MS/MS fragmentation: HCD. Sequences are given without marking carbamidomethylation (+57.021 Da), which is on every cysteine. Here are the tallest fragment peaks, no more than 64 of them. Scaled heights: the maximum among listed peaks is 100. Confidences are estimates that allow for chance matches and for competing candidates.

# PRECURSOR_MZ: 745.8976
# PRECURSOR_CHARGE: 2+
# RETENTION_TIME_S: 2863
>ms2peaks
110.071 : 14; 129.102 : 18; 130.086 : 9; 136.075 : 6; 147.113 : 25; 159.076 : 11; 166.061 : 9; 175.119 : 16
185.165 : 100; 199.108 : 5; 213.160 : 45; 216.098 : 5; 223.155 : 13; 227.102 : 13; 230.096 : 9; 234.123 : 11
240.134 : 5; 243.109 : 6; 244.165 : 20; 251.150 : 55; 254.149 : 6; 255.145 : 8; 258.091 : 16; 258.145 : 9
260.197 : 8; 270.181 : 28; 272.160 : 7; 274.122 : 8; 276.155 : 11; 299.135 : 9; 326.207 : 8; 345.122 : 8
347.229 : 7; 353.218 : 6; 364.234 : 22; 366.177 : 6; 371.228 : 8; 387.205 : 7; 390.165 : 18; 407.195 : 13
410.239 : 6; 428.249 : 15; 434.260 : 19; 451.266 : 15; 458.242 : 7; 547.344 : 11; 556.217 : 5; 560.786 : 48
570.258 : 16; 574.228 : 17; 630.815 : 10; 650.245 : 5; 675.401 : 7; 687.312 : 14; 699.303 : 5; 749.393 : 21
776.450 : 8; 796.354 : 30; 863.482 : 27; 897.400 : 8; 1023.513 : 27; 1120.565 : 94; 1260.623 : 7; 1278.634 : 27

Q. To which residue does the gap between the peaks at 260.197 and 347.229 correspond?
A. The gap amounts to 87.032; the matching residue is serine (S) at residue mass 87.032.

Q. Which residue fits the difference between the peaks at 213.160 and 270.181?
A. The gap comes to 57.021. The residue that fits is glycine (G), residue mass 57.021.

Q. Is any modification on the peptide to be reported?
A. No, nothing to report.

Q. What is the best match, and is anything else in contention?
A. VIGTPCSTQISSLK - high

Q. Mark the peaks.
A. 147.113 (y1), 260.197 (y2), 347.229 (y3), 434.260 (y4), 547.344 (y5), 675.401 (y6), 776.450 (y7), 863.482 (y8), 1023.513 (y9), 1120.565 (y10), 560.786 (y10++), 1278.634 (y12), 213.160 (b2), 270.181 (b3), 371.228 (b4), 129.102 (y1-H2O), 130.086 (y1-NH3), 1260.623 (y12-H2O), 630.815 (y12-H2O++), 353.218 (b4-H2O), 185.165 (a2), 159.076 (GT internal), 199.108 (TP internal), 230.096 (PC-CO internal), 254.149 (IGT-H2O internal), 258.091 (PC internal), 272.160 (IGT internal), 345.122 (PCS internal), 574.228 (PCSTQ internal), 687.312 (PCSTQI internal)

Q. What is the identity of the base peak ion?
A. The annotation at m/z 185.165 is a2, which stands for the first 2 residues (VI), charge 1+, minus CO.

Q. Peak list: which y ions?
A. y1, y2, y3, y4, y5, y6, y7, y8, y9, y10 and y12.

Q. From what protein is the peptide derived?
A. Oligodendrocyte-myelin glycoprotein (OMG, P23515), residues 249 to 262.